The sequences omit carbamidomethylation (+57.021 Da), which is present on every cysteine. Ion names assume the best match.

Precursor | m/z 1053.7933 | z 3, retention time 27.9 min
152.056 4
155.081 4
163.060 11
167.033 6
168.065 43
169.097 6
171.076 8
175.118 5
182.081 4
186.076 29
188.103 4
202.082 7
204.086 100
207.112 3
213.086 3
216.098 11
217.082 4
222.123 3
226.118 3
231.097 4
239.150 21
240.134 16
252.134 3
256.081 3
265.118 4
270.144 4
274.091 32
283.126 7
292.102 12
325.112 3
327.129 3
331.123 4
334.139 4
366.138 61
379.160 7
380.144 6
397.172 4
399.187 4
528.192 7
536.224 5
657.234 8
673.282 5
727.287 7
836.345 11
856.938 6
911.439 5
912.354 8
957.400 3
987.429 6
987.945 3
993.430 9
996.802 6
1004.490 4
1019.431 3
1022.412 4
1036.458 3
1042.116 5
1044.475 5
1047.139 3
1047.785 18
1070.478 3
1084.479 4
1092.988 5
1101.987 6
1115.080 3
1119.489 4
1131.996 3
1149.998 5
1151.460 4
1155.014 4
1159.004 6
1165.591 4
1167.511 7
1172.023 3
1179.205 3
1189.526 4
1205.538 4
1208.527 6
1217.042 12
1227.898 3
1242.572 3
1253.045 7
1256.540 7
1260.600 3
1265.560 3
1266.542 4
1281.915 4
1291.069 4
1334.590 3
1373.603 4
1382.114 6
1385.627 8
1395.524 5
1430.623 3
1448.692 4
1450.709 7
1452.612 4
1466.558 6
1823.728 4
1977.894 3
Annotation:
- y1, 182.08
- y2, 283.13
- y3, 397.17
- y6, 727.29
- y8, 957.40
- b12, 1260.60
- b18^2+, 987.43
- b20^2+, 1101.99
- b21^2+, 1167.51
- b22^2+, 1217.04
- b25^2+, 1382.11
- y2-H2O, 265.12
- y3-H2O, 379.16
- y3-NH3, 380.14
- b2-H2O, 239.15
- b2-NH3, 240.13
- b3-NH3^2+, 169.10
- b10-H2O, 1070.48
- b12-H2O, 1242.57
- b20-H2O^2+, 1092.99
- b21-NH3^2+, 1159.00
- b22-NH3^2+, 1208.53
- b23-NH3^2+, 1265.56
- b25-NH3^2+, 1373.60
- b26-NH3^2+, 1430.62
- parent-H2O^3+, 1047.79
- int. PAT-H2O, 252.13
- int. PAT, 270.14
- int. NSE, 331.12
- int. PATE, 399.19
Best match: QKPATETSMNTASHSLCEQTMVNSENTY - 90%
Molecular formula: C127H203N37O51S3
Calculated monoisotopic mass: 3158.3591 Da
Explained intensity: 25%
Neutral mass: 3158.358 Da
Specificity: one end was not made by the enzyme
Order taken from the database: Q1-A12, S13-E18, Q19-T20, N23-E25

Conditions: Digestion enzyme: trypsin. Fragmentation was carried out by HCD.